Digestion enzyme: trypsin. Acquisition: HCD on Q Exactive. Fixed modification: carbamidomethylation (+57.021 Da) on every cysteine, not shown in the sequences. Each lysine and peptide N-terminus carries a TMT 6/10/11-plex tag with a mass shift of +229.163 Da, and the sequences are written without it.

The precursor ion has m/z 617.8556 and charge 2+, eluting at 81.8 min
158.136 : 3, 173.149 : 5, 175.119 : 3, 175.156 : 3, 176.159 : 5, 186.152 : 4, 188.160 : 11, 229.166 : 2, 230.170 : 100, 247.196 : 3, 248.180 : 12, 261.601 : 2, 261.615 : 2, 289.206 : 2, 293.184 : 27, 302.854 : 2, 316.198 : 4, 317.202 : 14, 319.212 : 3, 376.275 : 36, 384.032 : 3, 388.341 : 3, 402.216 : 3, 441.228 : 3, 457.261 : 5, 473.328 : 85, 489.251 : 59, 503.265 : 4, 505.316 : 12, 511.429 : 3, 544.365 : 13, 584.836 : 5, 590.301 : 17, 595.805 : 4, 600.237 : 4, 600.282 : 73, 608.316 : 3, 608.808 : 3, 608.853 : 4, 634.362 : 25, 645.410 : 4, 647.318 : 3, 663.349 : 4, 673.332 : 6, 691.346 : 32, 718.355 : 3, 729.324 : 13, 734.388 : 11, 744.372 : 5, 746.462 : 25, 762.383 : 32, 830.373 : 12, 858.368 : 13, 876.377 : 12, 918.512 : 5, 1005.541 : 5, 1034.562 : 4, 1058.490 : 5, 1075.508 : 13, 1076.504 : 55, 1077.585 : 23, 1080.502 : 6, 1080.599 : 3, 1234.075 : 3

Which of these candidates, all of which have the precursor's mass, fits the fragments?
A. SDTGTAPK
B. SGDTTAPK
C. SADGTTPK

Option B, SGDTTAPK. The matched b and y ions number 9 for A, 11 for B and 6 for C.

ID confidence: firm, 99%
Explained peaks: {"230.170": "whole tag", "289.206": "a1", "317.202": "b1", "376.275": "y1", "473.328": "y2", "489.251": "b3", "544.365": "y3", "590.301": "b4", "608.853": "precursor-H2O^2", "645.410": "y4", "663.349": "a5", "673.332": "b5-H2O", "691.346": "b5", "734.388": "a6", "744.372": "b6-H2O", "746.462": "y5", "762.383": "b6", "918.512": "y7"}